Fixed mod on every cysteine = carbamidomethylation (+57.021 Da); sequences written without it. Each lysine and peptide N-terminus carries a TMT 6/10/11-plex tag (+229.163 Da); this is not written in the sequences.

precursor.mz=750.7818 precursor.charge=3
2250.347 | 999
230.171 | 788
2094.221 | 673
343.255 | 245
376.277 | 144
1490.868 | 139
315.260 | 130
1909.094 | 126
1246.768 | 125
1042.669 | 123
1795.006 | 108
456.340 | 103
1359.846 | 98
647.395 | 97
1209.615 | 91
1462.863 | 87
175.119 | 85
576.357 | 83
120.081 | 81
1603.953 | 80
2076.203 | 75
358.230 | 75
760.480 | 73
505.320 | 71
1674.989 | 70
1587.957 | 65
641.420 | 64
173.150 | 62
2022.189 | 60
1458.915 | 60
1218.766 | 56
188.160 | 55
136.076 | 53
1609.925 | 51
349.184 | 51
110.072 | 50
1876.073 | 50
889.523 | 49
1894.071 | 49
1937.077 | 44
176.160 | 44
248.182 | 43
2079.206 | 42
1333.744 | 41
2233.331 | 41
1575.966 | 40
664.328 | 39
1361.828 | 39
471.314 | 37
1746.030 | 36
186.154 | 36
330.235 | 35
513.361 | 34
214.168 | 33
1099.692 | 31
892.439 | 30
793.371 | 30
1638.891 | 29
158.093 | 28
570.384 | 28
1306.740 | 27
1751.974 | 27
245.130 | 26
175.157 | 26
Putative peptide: LLGQFSEKELAAEK, 99%
Modifications: only the fixed ones
Chemical formula: C94[13C]12H175N20[15N]3O29
Precursor error: -0.2 ppm
Share of listed intensity explained: 56%
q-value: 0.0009
Precursor neutral mass: 2249.324 Da
Residues the ladder does not order: S6-K8
Matched peaks: 120.08 immonium F, 230.17 cleaved tag, 315.26 a1, 343.26 b1, 376.28 y1, 456.34 b2, 505.32 y2, 513.36 b3, 576.36 y3, 641.42 b4, 647.40 y4, 760.48 y5, 889.52 y6, 1361.83 b8, 1462.86 y9, 1490.87 b9, 1575.97 a10, 1603.95 b10, 1609.93 y10, 1674.99 b11, 1746.03 b12, 1795.01 y12, 2250.35 parent

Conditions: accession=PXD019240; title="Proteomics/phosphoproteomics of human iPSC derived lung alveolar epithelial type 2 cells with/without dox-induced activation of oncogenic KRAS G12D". Derived from Homo sapiens. Sample conditions: strain: iPSC line with NKX2-1 GFP and SFTPC tdTomato reporters; material: iPSC-derived alveolar epithelial type 2 cells; genotype: doxycycline-inducible KRAS G12D in AAVS1; extract: whole proteome; tmt mix: doxycycline vs vehicle. Cleavage enzyme: trypsin. Tandem mass spectra were obtained on Q Exactive HF-X. Fragment m/z values are singly charged equivalents where a charge could be assigned, and as recorded otherwise.